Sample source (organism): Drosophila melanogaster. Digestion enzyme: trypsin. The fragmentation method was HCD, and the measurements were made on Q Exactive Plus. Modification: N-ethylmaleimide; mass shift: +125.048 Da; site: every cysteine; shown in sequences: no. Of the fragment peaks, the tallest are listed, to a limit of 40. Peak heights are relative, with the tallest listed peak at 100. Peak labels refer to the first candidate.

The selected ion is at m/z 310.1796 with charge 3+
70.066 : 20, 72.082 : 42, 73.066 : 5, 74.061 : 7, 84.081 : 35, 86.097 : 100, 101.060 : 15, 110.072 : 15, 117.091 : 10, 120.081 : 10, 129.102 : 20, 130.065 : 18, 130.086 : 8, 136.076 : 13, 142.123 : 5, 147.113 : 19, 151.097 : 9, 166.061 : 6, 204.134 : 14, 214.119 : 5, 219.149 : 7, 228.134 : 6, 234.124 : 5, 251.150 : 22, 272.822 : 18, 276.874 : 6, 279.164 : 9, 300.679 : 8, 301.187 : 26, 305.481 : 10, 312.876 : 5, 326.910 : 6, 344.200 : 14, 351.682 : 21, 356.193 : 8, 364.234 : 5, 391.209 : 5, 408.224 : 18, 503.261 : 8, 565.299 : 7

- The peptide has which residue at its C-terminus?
  Lysine, i.e. K.

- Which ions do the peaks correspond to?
  * 70.066 = Imm-P
* 74.061 = y(1)++
* 84.081 = Imm-K-NH3
* 86.097 = Imm-L/I
* 110.072 = Imm-H
* 129.102 = y(1)-H2O+
* 130.086 = y(1)-NH3+
* 136.076 = Imm-Y
* 147.113 = y(1)+
* 151.097 = y(3)++
* 204.134 = y(2)+
* 251.150 = internal LH
* 301.187 = y(3)+
* 351.682 = y(6)++
* 364.234 = b(3)+
* 408.224 = y(7)++
* 565.299 = y(5)+

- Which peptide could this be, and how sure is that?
  LLHYTPGK
Probability: 99%
Not ruled out: nothing close

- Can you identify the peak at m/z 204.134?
  m/z 204.134 is due to y(2)+, that is, the last 2 residues (GK), charge 1+.

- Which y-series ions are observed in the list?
  y1, y2, y3, y5, y6 and y7.